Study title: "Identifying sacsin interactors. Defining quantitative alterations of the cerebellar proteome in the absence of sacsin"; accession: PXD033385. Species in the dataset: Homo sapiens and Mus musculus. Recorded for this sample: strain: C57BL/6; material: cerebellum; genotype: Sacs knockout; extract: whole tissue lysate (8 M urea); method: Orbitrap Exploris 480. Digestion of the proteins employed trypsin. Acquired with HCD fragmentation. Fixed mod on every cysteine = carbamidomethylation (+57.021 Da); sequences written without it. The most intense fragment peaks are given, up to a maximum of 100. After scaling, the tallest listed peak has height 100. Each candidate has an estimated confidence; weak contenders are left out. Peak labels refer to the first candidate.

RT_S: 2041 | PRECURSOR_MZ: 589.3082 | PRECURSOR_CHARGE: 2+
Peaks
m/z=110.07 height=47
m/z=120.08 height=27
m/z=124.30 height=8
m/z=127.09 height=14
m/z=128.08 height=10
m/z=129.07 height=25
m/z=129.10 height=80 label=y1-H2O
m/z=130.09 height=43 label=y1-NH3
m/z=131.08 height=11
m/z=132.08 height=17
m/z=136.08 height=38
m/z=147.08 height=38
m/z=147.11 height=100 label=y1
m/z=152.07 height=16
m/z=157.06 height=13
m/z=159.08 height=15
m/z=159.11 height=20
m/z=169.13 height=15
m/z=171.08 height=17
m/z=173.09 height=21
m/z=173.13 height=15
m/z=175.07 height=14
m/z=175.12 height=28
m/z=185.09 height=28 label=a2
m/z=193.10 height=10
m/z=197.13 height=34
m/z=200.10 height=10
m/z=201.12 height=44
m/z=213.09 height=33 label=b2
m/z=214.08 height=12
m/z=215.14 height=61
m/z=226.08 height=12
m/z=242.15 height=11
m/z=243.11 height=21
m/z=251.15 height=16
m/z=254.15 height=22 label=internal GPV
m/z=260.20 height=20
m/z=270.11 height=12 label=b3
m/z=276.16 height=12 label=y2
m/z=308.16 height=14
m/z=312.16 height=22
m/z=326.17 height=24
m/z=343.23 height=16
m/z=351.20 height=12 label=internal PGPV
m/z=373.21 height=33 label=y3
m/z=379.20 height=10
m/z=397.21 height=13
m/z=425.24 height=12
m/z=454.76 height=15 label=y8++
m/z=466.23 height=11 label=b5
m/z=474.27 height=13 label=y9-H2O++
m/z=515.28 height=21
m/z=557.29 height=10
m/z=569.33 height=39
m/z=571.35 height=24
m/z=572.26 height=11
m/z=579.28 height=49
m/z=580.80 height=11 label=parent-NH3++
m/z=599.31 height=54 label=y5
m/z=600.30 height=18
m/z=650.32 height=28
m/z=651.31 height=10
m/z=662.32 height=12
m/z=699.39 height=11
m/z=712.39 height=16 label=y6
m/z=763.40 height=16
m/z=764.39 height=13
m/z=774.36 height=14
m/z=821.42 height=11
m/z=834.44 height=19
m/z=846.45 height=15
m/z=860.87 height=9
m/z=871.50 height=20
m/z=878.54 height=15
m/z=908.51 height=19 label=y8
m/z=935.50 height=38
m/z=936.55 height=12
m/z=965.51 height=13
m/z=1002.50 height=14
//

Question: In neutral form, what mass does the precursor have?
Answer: 1176.602 Da, from (m/z − 1.00728) × 2.

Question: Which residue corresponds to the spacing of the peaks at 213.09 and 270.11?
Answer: The residue mass of glycine (G) is 57.02, which matches the gap of 57.02.

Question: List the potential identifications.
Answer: DPGPVIPEPEK (very strong)

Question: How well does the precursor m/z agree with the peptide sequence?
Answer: theoretical_mz=589.3086; error=-0.7 ppm.

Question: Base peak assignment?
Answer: Peak at m/z 147.11, assigned y1: the last residue (K), charge 1+.

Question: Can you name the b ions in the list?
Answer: b2, b3 and b5.

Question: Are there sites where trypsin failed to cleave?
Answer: None were missed.